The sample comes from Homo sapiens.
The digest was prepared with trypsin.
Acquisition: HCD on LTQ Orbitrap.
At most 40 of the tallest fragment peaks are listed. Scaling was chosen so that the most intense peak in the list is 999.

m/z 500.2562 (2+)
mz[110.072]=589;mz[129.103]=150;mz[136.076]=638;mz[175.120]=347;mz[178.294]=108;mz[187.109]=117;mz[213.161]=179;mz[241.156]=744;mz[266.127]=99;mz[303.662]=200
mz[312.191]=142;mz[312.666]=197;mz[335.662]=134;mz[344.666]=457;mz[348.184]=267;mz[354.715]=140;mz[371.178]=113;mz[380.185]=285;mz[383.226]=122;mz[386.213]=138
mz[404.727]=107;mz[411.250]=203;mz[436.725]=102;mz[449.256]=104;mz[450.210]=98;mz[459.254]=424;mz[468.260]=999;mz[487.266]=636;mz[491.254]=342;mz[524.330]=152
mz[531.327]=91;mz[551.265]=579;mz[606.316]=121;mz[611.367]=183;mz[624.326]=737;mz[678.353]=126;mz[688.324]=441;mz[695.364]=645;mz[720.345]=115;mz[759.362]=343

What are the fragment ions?
175.120 [y1+ +R] | 450.210 [y3+ +QM(+15.99)] | 551.265 [y4+ +T] | 688.324 [y5+ +H] | 344.666 [y5++] | 759.362 [y6+ +A] | 380.185 [y6++] | 436.725 [y7++ +I] | 241.156 [b2+ +(+27.99)-VI] | 312.191 [b3+ +A] | 449.256 [b4+ +H] | 678.353 [b6+ +TQ] | 487.266 [y4-CH4SO+] | 624.326 [y5-CH4SO+] | 312.666 [y5-CH4SO++] | 335.662 [y5-H2O++] | 695.364 [y6-CH4SO+] | 348.184 [y6-CH4SO++] | 371.178 [y6-H2O++] | 404.727 [y7-CH4SO++] | 213.161 [a2+] | 468.260 [precursor-CH4SO++] | 491.254 [precursor-H2O++] | 110.072 [imm(H)]

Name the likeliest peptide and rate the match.
(+27.99)-VIAHTQM(+15.99)R - 90%

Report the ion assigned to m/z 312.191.
The signal at m/z 312.191 corresponds to b3+, namely the first 3 residues (VIA), charge 1+.

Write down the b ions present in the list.
b2, b3, b4 and b6.